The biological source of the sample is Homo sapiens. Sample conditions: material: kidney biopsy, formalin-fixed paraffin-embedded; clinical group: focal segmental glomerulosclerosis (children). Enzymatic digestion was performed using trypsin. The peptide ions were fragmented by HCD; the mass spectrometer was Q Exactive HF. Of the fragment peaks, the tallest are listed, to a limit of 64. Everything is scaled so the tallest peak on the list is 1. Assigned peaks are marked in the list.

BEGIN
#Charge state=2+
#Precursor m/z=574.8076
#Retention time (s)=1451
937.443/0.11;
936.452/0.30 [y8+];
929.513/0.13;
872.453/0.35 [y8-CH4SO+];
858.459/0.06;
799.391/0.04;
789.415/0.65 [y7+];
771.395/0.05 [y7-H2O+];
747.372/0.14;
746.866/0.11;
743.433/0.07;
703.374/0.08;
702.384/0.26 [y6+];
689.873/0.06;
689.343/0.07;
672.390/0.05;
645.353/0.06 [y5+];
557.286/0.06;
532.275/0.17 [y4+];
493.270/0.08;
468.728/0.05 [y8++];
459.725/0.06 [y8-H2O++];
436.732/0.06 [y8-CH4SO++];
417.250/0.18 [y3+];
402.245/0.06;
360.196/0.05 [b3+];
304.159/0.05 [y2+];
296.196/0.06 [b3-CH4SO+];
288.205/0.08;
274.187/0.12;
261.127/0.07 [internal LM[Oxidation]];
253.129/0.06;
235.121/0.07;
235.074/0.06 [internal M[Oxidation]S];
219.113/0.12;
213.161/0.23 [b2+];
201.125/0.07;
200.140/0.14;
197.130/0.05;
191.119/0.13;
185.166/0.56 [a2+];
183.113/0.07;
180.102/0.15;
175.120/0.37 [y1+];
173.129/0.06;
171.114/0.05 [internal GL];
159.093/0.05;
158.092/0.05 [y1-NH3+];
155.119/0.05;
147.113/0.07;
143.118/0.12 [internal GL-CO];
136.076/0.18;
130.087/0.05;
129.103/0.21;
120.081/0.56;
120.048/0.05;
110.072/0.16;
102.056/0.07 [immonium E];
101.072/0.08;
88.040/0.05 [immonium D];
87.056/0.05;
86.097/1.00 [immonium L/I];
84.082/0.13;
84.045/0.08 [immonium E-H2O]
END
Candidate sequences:
#1 VLM[Oxidation]SGLDLER (confidence 99%)
Mods: oxidation on M3
Monoisotopic mass: 1147.5907 Da
Intensity explained: 56%
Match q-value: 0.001
Protein match: Isovaleryl-CoA dehydrogenase, mitochondrial (IVD, P26440)
Protein's organism: Homo sapiens
Observed mass: 1147.601 Da
Specificity: one end was not made by the enzyme
Order taken from the database: V1-L2